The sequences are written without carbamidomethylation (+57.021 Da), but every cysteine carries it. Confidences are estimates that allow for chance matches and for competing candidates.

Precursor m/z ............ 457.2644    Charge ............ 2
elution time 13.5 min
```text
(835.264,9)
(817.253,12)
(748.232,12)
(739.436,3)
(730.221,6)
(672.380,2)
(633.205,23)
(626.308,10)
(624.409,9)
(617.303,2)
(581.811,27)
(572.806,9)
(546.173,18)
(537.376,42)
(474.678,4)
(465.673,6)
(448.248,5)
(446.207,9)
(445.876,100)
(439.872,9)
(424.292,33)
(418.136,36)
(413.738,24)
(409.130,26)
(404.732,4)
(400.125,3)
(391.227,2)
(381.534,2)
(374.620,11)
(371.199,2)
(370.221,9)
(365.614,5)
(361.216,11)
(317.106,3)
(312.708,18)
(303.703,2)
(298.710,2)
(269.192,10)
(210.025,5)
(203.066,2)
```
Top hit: LQIQQQR [tentative]
Explained peaks:
672.380,y5

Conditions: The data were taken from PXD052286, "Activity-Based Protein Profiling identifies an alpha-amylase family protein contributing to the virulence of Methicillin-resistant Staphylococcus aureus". Species sampled: Staphylococcus aureus. Activity-based protein profiling was used to find active retaining glycosidases in methicillin-resistant Staphylococcus aureus as possible drug targets. Live USA300 JE2 cells were labelled with a cocktail of three biotinylated glycosidase probes or with DMSO vehicle, in three biological replicates, and the probe-bound proteins were enriched on streptavidin and identified by LC-MS/MS. Candidate enzymes were then tested by CRISPRi silencing for growth, biofilm formation and virulence. Sample details: strain: USA300 JE2; material: cells; medium: tryptic soy agar with 100 mM MgCl2; time: 24 h growth; extract: streptavidin enrichment of probe-labelled proteins. Cleavage enzyme: trypsin. For these measurements the instrument was LTQ Orbitrap and fragmentation was done by CID.